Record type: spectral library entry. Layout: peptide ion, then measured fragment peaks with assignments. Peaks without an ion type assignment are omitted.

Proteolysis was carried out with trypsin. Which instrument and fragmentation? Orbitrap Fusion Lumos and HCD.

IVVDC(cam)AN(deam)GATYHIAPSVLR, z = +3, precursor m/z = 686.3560
    110.072 16 = Imm-H
    133.044 9 = Imm-C(cam)
    136.076 30 = Imm-Y
    175.120 29 = y1
    185.165 100 = a2
    213.161 71 = b2
    244.093 12 = internal AN(deam)G
    276.065 8 = internal DC(cam)
    375.134 11 = internal VDC(cam)
    446.773 11 = y8^2
    571.361 46 = y5
    642.396 71 = y6
    642.860 25 = y12^2
    700.372 47 = y13^2
    735.891 30 = y14^2
    755.485 36 = y7
    815.907 27 = y15^2
    873.419 50 = y16^2
    892.542 35 = y8
    922.957 44 = y17^2
    1055.606 19 = y9
    1156.651 18 = y10
    1227.685 7 = y11
    1284.714 9 = y12
    1399.739 23 = y13
    1470.763 8 = y14
Estimated confidence: high, 99%